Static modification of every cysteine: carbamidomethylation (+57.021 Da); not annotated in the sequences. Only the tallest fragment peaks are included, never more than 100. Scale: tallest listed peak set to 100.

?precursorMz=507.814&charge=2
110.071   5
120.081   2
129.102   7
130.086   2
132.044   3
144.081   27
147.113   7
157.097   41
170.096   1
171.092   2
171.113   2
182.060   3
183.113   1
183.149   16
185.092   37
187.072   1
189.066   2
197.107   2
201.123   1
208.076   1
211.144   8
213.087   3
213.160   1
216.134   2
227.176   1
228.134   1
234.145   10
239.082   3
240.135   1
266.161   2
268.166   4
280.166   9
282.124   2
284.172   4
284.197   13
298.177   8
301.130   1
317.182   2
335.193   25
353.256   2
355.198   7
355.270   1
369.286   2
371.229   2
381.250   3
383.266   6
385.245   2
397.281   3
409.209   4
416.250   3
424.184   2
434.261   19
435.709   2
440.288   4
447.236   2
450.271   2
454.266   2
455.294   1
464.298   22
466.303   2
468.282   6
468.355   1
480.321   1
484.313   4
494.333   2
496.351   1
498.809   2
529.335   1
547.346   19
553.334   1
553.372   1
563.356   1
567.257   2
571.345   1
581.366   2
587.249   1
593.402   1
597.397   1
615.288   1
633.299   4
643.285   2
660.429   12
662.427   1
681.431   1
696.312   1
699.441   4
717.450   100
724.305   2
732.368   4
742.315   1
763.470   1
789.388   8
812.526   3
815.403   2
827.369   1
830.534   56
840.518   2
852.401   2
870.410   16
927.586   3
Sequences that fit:
* SPLGLIVTSK 99%
PTMs: none; Share of listed intensity explained: 76%; Bond coverage: 9 of 9; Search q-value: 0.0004; Taxon: Flavobacterium johnsoniae; Measured neutral mass: 1013.613 Da; Termini: one end was not made by the enzyme; Stretches of unproven order: none
Assigned peaks: 129.102 = y1-H2O | 130.086 = y1-NH3 | 147.113 = y1 | 157.097 = a2 | 171.113 = int(LG) | 183.113 = int(VT-H2O) | 183.149 = int(PL-CO) | 185.092 = b2 | 201.123 = int(VT) | 211.144 = int(PL) | 213.160 = int(IV) | 216.134 = y2-H2O | 227.176 = int(LI) | 234.145 = y2 | 268.166 = int(PLG) | 280.166 = b3-H2O | 284.197 = int(LGL) | 298.177 = b3 | 317.182 = y3-H2O | 335.193 = y3 | 355.198 = b4 | 381.250 = int(PLGL) | 383.266 = int(GLIV) | 397.281 = int(LGLI) | 416.250 = y4-H2O | 434.261 = y4 | 440.288 = a5 | 450.271 = b5-H2O | 455.294 = y9-H2O++ | 464.298 = y9++ | 468.282 = b5 | 494.333 = int(PLGLI) | 498.809 = precursor-H2O++ | 529.335 = y5-H2O | 547.346 = y5 | 553.372 = a6 | 563.356 = b6-H2O | 581.366 = b6 | 593.402 = int(PLGLIV) | 660.429 = y6 | 662.427 = b7-H2O | 699.441 = y7-H2O | 717.450 = y7 | 763.470 = b8-H2O | 812.526 = y8-H2O | 830.534 = y8 | 927.586 = y9

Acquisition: The analysed material came from Flavobacterium johnsoniae UW101. Recorded for this sample: strain: UW101; extract: SDS-PAGE gel bands, trypsin digest. Enzyme: trypsin. Data acquired on Orbitrap Fusion Lumos.